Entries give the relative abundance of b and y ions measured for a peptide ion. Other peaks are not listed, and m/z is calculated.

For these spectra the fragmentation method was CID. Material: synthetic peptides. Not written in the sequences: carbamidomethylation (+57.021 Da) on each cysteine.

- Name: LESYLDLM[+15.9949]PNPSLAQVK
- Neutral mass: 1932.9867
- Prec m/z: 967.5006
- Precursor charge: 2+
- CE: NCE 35
# Mass,Abundance,Annotation
374.240,200,y3+
445.277,600,y4+
493.229,200,b4+
558.361,200,y5+
606.313,300,b5+
645.393,100,y6+
721.340,1300,b6+
742.446,1800,y7+
802.921,300,y14++
834.424,1100,b7+
846.437,700,y15++
856.489,300,y8+
910.959,200,y16++
953.541,9999,y9+
981.460,1100,b8+
1100.577,3501,y10+
1192.555,700,b10+
1213.661,1200,y11+
1328.688,1999,y12+
1376.640,200,b12+
1441.772,500,y13+
1489.724,400,b13+
1560.761,300,b14+
1688.820,200,b15+
1787.888,200,b16+

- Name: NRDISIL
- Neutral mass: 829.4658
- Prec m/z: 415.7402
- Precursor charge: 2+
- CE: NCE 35
# Mass,Abundance,Annotation
132.102,1800,y1+
245.186,700,y2+
271.151,200,b2+
332.218,900,y3+
350.193,1800,b6++
499.262,1400,b4+
560.329,100,y5+
586.294,1500,b5+
699.378,9999,b6+

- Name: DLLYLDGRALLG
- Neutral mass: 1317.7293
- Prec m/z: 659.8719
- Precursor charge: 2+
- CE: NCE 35
# Mass,Abundance,Annotation
189.123,400,y2+
229.118,400,b2+
302.207,200,y3+
342.202,900,b3+
373.245,200,y4+
473.753,400,b8++
489.274,200,y9++
505.266,900,b4+
509.272,1999,b9++
529.346,300,y5+
545.816,900,y10++
565.814,5297,b10++
586.367,1100,y6+
602.358,100,y11++
618.350,1200,b5+
622.356,9999,b11++
701.394,1400,y7+
733.377,400,b6+
790.398,200,b7+
814.478,1800,y8+
946.499,800,b8+
977.541,1400,y9+
1017.536,2199,b9+
1090.625,200,y10+
1130.620,7900,b10+

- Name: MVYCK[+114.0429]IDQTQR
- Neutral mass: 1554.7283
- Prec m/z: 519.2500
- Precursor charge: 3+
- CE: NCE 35
# Mass,Abundance,Annotation
231.116,800,b2+
303.178,100,y2+
324.159,100,y5++
394.180,200,b3+
404.225,500,y3+
455.220,400,b6++
501.770,400,y7++
512.733,100,b7++
532.284,500,y4+
554.210,200,b4+
581.785,700,y8++
647.311,1000,y5+
663.317,9999,y9++
712.851,1200,y10++
760.395,200,y6+
796.348,100,b5+
909.432,100,b6+

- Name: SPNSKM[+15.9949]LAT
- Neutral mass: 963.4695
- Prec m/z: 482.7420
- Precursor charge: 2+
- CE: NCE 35
# Mass,Abundance,Annotation
185.092,600,b2+
191.103,400,y2+
299.135,200,b3+
331.152,200,b6++
386.167,600,b4+
387.694,900,b7++
423.213,9999,b8++
439.226,1400,y8++
451.222,2400,y4+
514.262,300,b5+
579.317,600,y5+
661.297,600,b6+
666.349,700,y6+
774.381,1600,b7+
780.392,800,y7+
845.419,2800,b8+

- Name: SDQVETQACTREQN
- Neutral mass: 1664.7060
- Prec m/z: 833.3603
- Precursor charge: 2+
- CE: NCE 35
# Mass,Abundance,Annotation
261.119,300,y2+
331.125,500,b3+
390.162,500,y3+
430.193,800,b4+
546.263,1999,y4+
559.236,1200,b5+
638.783,700,b11++
647.311,2400,y5+
660.284,800,b6+
668.302,200,y11++
703.304,1400,b12++
732.331,1100,y12++
767.334,9999,b13++
788.342,1700,b7+
789.844,900,y13++
807.341,3300,y6+
859.379,1899,b8+
878.378,3701,y7+
1006.437,1500,y8+
1019.410,1300,b9+
1107.485,2800,y9+
1120.458,1200,b10+
1236.527,2099,y10+
1276.559,2800,b11+
1335.596,500,y11+
1405.601,2099,b12+

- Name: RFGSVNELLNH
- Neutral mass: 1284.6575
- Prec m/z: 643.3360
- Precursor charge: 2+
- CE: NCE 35
# Mass,Abundance,Annotation
270.120,2800,y2+
383.204,1400,y3+
395.696,400,b7++
452.238,800,b8++
496.288,1800,y4+
508.780,400,b9++
547.299,800,b5+
565.285,200,y10++
565.801,400,b10++
625.330,3401,y5+
661.342,800,b6+
739.373,600,y6+
790.384,3200,b7+
903.468,3999,b8+
982.495,200,y9+
1016.552,8598,b9+
1129.564,600,y10+
1130.595,9999,b10+

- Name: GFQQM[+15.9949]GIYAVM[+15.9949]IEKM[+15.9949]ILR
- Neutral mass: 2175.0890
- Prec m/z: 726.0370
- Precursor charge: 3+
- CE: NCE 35
# Mass,Abundance,Annotation
333.156,412,b3+
461.214,206,b4+
533.293,206,y8++
582.828,206,y9++
608.250,928,b5+
618.346,618,y10++
665.271,206,b6+
676.417,206,y5+
699.878,3195,y11++
756.420,412,y12++
778.355,206,b7+
784.931,5772,y13++
858.448,4637,y14++
918.544,103,y7+
922.478,9999,y15++
941.419,206,b8+
986.507,4225,y16++
1001.496,103,b17++

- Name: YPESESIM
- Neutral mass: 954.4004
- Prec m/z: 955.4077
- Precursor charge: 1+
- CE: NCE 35
# Mass,Abundance,Annotation
390.166,2325,b3+
477.198,1279,b4+
566.249,465,y5+
606.241,4187,b5+
693.273,5463,b6+
695.292,814,y6+
792.344,1860,y7+
806.357,9999,b7+

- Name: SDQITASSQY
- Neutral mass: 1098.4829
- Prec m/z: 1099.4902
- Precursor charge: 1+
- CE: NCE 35
# Mass,Abundance,Annotation
331.125,300,b3+
397.172,900,y3+
444.209,800,b4+
484.204,800,y4+
545.257,1200,b5+
555.241,1899,y5+
616.294,6098,b6+
656.289,4599,y6+
703.326,5898,b7+
769.373,1300,y7+
790.358,4299,b8+
897.431,800,y8+
918.416,9999,b9+

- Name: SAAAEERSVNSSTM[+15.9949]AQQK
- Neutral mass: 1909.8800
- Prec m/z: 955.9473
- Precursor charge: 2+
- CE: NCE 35
# Mass,Abundance,Annotation
474.267,2500,y4+
715.337,5000,b7+
741.354,9999,y13++
809.382,7499,y7+
896.414,5000,y8+
901.437,9999,b9+
912.431,5000,y17++
1015.480,7499,b10+
1102.512,5000,b11+
1189.544,7499,b12+
1290.592,5000,b13+
1437.627,5000,b14+
1508.665,2500,b15+
1636.723,5000,b16+